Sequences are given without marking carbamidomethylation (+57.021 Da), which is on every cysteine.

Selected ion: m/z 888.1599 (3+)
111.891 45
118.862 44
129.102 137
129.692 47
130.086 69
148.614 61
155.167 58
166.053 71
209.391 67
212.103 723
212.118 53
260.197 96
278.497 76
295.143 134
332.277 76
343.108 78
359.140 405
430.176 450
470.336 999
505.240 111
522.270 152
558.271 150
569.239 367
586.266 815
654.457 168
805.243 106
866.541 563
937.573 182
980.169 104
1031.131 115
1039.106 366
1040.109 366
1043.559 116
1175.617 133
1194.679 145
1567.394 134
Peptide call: PNM(ox)AGVPFLVLANKQEAPDALPLLK (0.90)
Molecular formula: C122H200N30O34S
Calculated mass: 2661.4564 Da
Protein match: ADP-ribosylation factor-like protein 11 (ARL11, Q969Q4)
Residues: 110-134
Taxon: Homo sapiens
Stretches of unproven order: P1-N2, G5-V6, P7-K14, Q15-E16, P18-D19, A20-L21, P22-L23, L24-K25
What each peak is: 129.102 = y(1)-H2O | 130.086 = y(1)-NH3 | 212.103 = b(2) | 260.197 = y(2) | 295.143 = b(3)-CH4SO | 359.140 = b(3) | 430.176 = b(4) | 470.336 = y(4) | 522.270 = b(6)-CH4SO | 558.271 = a(6) | 569.239 = b(6)-NH3 | 586.266 = b(6) | 654.457 = y(6) | 866.541 = y(8) | 937.573 = y(9) | 1039.106 = y(19)++ | 1194.679 = y(11)

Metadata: Sample from Homo sapiens. Ions fragmented via HCD.